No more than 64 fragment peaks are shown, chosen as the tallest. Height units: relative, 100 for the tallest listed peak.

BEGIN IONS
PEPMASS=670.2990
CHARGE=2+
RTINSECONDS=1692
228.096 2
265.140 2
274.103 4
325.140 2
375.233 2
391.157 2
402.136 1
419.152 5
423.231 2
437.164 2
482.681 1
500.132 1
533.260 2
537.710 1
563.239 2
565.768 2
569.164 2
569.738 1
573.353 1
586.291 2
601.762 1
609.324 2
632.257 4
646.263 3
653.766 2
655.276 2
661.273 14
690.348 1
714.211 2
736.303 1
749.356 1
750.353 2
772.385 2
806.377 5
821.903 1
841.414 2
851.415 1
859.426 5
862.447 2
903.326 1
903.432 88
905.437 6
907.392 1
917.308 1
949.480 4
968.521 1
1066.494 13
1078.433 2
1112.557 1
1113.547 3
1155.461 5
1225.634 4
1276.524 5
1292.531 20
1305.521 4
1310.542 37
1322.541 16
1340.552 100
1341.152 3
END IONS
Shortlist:
* DGTYPGYYTFR (99%)
Chemical formula: C63H82N14O19
Calculated mass: 1338.5881 Da
Precursor mass error: -3.4 ppm
Backbone bonds with an ion: 6 of 10
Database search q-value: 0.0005
Protein match: Acetyl-CoA carboxylase (PDIGIT_LOCUS14236, A0A9W4UQD9)
Taxon: Periconia digitata
Observed mass: 1338.583 Da
Residues whose order the peaks leave open: D1-T3, T9-R11
Ion assignments: 903.432 is y_7, 1066.494 is y_8, 806.377 is y_6, 419.152 is b_4-H2O, 274.103 is b_3, 437.164 is b_4, 586.291 is y_4, 423.231 is y_3, 749.356 is y_5

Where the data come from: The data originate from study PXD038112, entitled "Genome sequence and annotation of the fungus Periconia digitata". The sample derives from Periconia digitata. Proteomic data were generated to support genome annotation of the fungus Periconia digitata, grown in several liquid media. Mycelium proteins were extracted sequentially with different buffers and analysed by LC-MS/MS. Sample details: strain: Y3 (CNCM I-4278); material: mycelium. The digesting enzyme was trypsin. Mass spectrometer: timsTOF Pro.